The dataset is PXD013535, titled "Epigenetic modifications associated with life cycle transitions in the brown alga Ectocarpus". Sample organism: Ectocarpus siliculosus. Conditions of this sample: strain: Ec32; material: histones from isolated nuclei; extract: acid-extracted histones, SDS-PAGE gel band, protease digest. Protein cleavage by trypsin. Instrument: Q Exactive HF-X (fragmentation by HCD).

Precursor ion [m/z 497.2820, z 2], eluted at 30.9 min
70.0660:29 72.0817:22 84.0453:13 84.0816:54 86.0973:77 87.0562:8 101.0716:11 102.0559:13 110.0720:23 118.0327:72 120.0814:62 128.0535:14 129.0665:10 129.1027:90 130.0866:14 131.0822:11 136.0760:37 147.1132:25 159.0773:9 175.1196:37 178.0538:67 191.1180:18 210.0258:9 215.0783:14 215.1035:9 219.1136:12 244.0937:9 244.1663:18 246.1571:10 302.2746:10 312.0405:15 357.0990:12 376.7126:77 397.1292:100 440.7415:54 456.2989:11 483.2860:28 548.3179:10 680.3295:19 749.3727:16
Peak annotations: imm K-NH3 (84.0816), imm L/I (86.0973), imm N (87.0562), imm F (120.0814), y1-H2O+ (129.1027), y1-NH3+ (130.0866), y1+ (147.1132), a2+ (191.1180), b2+ (219.1136), y4+ (548.3179)
Sequence: FANLIC[Carbamidomethyl]KK, fairly high
Elemental formula: C45H76N12O11S | Calculated monoisotopic mass: 992.5477 Da | Precursor error: +1.7 ppm | Protein match: 40S ribosomal protein S18 (Esi_0174_0006, D8LGL2) | Location: 80-87 | Neutral mass: 992.549 Da | Residues the ladder does not order: F1-A2, N3-L4, I5-K7